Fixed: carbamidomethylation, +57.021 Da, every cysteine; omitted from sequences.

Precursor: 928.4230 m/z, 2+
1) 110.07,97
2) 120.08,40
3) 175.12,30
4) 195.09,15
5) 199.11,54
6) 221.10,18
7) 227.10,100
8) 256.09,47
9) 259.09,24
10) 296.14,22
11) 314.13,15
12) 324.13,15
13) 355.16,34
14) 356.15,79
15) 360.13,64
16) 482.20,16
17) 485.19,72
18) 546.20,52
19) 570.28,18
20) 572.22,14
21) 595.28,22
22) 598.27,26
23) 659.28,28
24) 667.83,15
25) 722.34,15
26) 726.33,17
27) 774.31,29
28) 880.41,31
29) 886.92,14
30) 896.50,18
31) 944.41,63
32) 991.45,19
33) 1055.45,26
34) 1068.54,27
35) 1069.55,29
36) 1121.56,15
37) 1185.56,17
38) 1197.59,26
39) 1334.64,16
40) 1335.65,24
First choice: VSPEEELQGLDIGEHGM(+15.99) 80%; else VSPEEELQGLDIGEH(+15.99)GM 10%
Observed mass: 1854.831 Da
Fragment annotation (top candidate): y3 = 360.13; y5 = 546.20; y6 = 659.28; y7 = 774.31; y9 = 944.41; y11 = 1185.56; y3-CH4SO = 296.14; y5-CH4SO = 482.20; y6-CH4SO = 595.28; y9-CH4SO = 880.41; y10-NH3 = 1055.45; y11-CH4SO = 1121.56; int SPE = 314.13; int GEH = 324.13; int PEE = 356.15; int PEEE = 485.19; int PEEEL = 598.27; int PEEELQ = 726.33; H immonium = 110.07

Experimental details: Sample species: Synechococcus elongatus PCC 7942 = FACHB-805. Experimental condition: strain: PCC 7942; material: isolated thylakoid membranes; genotype: wild type; medium: BG11; treatment: growth light (40 µmol photons m-2 s-1); time: 14 days. Cleavage enzyme: trypsin. Acquired on Q Exactive.